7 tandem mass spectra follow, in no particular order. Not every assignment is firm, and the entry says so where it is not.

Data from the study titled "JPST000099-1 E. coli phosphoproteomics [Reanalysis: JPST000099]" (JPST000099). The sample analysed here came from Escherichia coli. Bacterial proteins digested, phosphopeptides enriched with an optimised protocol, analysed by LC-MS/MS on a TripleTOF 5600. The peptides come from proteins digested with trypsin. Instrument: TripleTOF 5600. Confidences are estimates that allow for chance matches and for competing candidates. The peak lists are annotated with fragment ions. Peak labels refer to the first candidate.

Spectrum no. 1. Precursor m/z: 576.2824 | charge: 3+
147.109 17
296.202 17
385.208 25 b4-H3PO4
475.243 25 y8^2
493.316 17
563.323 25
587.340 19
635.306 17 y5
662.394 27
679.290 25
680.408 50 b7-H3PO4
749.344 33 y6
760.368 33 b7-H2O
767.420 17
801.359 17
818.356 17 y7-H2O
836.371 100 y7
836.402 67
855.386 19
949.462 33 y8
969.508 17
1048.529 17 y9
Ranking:
  STLT[Phospho]PVVISNMDEIK, toss-up, 50%
  S[Phospho]TLTPVVISNMDEIK, long shot, 25%
  ST[Phospho]LTPVVISNMDEIK, long shot, 15%
Same sequence; the site is what is uncertain.

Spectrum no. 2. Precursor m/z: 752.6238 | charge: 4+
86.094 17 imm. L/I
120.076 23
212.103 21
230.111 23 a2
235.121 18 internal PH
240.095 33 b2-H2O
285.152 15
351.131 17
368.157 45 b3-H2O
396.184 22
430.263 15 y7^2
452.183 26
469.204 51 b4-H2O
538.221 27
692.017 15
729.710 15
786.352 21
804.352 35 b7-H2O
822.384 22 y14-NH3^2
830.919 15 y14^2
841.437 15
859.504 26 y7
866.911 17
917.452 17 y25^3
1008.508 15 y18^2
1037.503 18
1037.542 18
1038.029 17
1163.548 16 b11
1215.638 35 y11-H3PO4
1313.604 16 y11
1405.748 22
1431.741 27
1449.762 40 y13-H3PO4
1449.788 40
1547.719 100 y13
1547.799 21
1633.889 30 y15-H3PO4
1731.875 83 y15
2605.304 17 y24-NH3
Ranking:
  EQQTSTFLGNGIAIPHGT[Phospho]TDTRDQVLK, toss-up, 60%
  EQQTSTFLGNGIAIPHGTT[Phospho]DTRDQVLK, long shot, 30%
Same sequence; the site is what is uncertain.

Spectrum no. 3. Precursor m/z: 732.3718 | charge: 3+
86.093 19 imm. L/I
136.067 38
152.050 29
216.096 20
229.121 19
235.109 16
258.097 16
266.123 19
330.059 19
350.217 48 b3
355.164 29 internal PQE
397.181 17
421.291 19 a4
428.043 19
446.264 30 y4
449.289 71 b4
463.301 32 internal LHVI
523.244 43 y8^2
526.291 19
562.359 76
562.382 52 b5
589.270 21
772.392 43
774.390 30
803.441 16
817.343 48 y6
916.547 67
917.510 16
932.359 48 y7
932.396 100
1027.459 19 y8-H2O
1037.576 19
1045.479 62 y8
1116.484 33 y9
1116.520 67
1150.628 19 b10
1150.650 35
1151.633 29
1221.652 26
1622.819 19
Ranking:
  VLHVIPQEYAIDY[Phospho]QEGIK, very likely, 90%
Formula: C98H152N23O32P
Calculated mass: 2194.0711 Da
Cleavages seen: 8 of 17

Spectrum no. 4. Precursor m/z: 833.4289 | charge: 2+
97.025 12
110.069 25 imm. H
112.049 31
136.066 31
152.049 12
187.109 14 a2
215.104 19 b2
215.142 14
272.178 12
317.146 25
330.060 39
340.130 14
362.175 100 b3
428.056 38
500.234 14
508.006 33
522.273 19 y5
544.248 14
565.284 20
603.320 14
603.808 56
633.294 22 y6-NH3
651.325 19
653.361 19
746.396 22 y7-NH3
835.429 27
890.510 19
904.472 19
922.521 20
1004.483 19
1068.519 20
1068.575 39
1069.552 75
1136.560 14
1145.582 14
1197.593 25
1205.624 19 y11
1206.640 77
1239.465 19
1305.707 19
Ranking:
  DVFVHFSAIQGNGFK, very likely, 90%
Formula: C78H112N20O21
Calculated mass: 1664.8311 Da
Cleavages seen: 4 of 14

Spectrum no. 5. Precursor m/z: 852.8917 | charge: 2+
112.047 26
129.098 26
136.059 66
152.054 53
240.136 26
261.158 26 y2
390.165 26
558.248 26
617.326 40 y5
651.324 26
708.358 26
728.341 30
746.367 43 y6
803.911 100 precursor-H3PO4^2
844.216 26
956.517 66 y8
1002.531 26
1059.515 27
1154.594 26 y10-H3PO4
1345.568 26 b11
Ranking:
  [Gln->pyro-Glu]-QEIVT[Phospho]DPLEQEVNK, very likely, 90%
Formula: C70H114N17O30P
Calculated mass: 1703.7655 Da
Cleavages seen: 5 of 13

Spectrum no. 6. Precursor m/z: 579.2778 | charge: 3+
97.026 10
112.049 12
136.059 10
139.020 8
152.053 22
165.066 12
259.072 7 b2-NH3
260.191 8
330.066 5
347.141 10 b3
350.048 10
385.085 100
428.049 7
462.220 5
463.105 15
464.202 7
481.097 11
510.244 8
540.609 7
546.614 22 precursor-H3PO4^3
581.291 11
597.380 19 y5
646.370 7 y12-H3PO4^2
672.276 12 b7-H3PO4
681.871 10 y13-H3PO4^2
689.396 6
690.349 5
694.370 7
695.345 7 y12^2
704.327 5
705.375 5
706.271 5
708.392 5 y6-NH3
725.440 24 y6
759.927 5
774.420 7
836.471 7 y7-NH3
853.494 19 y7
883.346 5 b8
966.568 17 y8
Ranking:
  M[Oxidation]QAAS[Phospho]GQLQQSHLLK, very likely, 90%
Formula: C69H119N22O26PS
Calculated mass: 1734.8124 Da
Cleavages seen: 5 of 14

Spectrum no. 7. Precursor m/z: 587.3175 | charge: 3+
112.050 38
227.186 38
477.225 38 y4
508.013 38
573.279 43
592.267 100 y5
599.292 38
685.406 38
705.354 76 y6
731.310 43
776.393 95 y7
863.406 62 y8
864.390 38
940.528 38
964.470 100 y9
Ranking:
  VLLLDEITSALDESNK, very likely, 90%
Formula: C76H130N18O29
Calculated mass: 1758.9251 Da
Cleavages seen: 6 of 15